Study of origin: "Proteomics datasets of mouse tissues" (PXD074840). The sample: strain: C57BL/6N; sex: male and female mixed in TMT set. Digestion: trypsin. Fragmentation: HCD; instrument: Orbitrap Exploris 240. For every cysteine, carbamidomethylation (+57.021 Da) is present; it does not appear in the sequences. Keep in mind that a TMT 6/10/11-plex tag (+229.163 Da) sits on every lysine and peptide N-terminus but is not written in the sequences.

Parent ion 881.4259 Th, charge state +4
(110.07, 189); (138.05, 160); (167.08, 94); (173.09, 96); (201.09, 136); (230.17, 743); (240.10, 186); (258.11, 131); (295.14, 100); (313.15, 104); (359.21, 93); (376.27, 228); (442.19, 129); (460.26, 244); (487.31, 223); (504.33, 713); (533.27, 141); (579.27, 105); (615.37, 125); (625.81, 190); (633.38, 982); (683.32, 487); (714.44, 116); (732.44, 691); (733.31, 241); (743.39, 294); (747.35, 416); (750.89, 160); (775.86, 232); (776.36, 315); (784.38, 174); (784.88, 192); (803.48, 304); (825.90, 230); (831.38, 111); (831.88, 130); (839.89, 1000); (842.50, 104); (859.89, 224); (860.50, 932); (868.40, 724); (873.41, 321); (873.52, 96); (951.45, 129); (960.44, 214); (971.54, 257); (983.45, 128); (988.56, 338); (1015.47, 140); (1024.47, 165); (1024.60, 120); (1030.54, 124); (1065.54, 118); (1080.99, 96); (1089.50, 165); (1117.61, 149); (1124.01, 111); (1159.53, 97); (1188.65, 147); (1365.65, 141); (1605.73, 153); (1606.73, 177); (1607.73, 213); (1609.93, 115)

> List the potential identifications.
1. ETPWHGQGQDQGQGPSQESAAEQGAVEKQ: secure

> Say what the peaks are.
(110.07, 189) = imm H; (138.05, 160) = ?; (167.08, 94) = ?; (173.09, 96) = int. AE-CO; (201.09, 136) = int. AE; (230.17, 743) = intact tag; (240.10, 186) = int. QE-H2O; (258.11, 131) = int. QE; (295.14, 100) = int. PSQ-H2O; (313.15, 104) = int. PSQ; (359.21, 93) = b(1); (376.27, 228) = ?; (442.19, 129) = int. PSQE; (460.26, 244) = b(2); (487.31, 223) = y(2)-NH3; (504.33, 713) = y(2); (533.27, 141) = b(7)++; (579.27, 105) = ?; (615.37, 125) = y(3)-H2O; (625.81, 190) = b(9)++; (633.38, 982) = y(3); (683.32, 487) = b(10)++; (714.44, 116) = y(4)-H2O; (732.44, 691) = y(4); (733.31, 241) = ?; (743.39, 294) = b(4); (747.35, 416) = b(11)++; (750.89, 160) = ?; (775.86, 232) = b(12)++; (776.36, 315) = b(12)++ isotope; (784.38, 174) = ?; (784.88, 192) = ?; (803.48, 304) = y(5); (825.90, 230) = ?; (831.38, 111) = b(13)-NH3++; (831.88, 130) = b(13)-NH3++ isotope; (839.89, 1000) = b(13)++; (842.50, 104) = y(6)-H2O; (859.89, 224) = b(14)-NH3++; (860.50, 932) = y(6); (868.40, 724) = b(14)++; (873.41, 321) = ?; (873.52, 96) = ?; (951.45, 129) = b(16)-H2O++; (960.44, 214) = b(16)++; (971.54, 257) = y(7)-NH3; (983.45, 128) = ?; (988.56, 338) = y(7); (1015.47, 140) = b(17)-H2O++; (1024.47, 165) = b(17)++; (1024.60, 120) = ?; (1030.54, 124) = ?; (1065.54, 118) = b(7); (1080.99, 96) = ?; (1089.50, 165) = ?; (1117.61, 149) = y(8); (1124.01, 111) = b(19)-NH3++; (1159.53, 97) = b(20)-NH3++; (1188.65, 147) = y(9); (1365.65, 141) = b(10); (1605.73, 153) = ?; (1606.73, 177) = ?; (1607.73, 213) = ?; (1609.93, 115) = ?

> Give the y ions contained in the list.
y2, y3, y4, y5, y6, y7, y8 and y9.

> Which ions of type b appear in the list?
b1, b2, b4, b7, b9, b10, b11, b12, b13, b14, b16 and b17.

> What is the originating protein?
Synaptophysin-like protein 2 (Sypl2, O89104), residues 236 to 264.

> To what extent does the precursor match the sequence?
The m/z should be 881.4276 in theory, so the error is -1.9 ppm.